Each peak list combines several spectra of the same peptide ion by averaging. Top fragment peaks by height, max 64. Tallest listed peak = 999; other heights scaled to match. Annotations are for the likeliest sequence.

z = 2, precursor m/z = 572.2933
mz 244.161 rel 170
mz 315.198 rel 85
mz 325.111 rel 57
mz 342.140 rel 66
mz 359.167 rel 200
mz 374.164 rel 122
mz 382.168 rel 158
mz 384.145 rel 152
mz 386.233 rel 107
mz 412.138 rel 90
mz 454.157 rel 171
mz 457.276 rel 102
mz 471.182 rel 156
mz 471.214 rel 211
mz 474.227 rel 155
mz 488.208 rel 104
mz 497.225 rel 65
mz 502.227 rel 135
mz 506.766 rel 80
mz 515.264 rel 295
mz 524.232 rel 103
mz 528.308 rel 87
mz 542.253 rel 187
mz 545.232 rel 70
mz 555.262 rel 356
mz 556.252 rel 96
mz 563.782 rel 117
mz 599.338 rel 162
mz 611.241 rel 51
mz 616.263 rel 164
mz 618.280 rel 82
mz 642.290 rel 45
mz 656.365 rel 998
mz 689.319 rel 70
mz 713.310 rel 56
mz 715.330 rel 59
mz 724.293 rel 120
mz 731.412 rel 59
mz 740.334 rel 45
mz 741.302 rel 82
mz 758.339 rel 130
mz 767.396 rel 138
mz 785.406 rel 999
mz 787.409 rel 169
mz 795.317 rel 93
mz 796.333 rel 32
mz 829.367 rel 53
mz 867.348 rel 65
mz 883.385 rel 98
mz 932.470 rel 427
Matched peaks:
| m/z | ion |
|---|---|
| 244.16 | y2 +PK |
| 315.20 | y3 +A |
| 386.23 | y4 +A |
| 457.28 | y5 +A |
| 528.31 | y6 +A |
| 599.34 | y7 +A |
| 656.37 | y8 +G |
| 785.41 | y9 +E |
| 932.47 | y10 +F |
| 515.26 | y11++ +P |
| 359.17 | b3 +NPF |
| 488.21 | b4 +E |
| 545.23 | b5 +G |
| 616.26 | b6 +A |
| 758.34 | b8 +AA |
| 829.37 | b9 +A |
| 767.40 | y9-H2O |
| 342.14 | b3-NH3 |
| 471.18 | b4-NH3 |
| 740.33 | b8-H2O |
| 741.30 | b8-NH3 |
| 883.39 | b10-NH3 |
| 563.78 | p-NH3++ |
| 374.16 | PFE internal |
| 502.23 | PFEGA internal |
Proposed peptide: NPFEGAAAAAPK, probability 99%
Modified residues: none
Chemical formula: C51H78N14O16
Share of listed intensity explained: 65%
Bonds covered: 10 of 11
Order taken from the database: P11-K12

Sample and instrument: The sample was taken from Zea mays. Frag. method: CID.